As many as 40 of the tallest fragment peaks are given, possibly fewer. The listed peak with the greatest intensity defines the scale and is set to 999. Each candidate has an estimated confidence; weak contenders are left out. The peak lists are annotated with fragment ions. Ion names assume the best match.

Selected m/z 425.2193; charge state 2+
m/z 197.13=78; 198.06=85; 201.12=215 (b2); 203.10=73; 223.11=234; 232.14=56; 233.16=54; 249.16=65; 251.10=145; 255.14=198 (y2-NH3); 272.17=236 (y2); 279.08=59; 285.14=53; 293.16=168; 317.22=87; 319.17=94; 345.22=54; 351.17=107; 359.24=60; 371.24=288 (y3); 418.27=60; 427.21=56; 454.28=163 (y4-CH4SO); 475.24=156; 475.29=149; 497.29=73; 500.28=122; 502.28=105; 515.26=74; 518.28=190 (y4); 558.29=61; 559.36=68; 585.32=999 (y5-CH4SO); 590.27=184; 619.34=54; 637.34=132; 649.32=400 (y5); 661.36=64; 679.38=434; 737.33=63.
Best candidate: SIMM(+15.99)VPR (confidence 0.75); else SIM(+15.99)MVPR (confidence 0.25)
Likely co-fragmented peptide: AVGFGTGLK [z=2] - y3 (317.22) | y4 (418.27) | y5 (475.29) | y7 (679.38)

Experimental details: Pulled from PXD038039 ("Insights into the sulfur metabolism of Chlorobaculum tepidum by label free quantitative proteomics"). Origin (species): Chlorobaculum tepidum TLS. Conditions of this sample: material: whole cell lysate; time: 20 hours post incubation. Digestion enzyme: trypsin. Peptide fragmentation: HCD.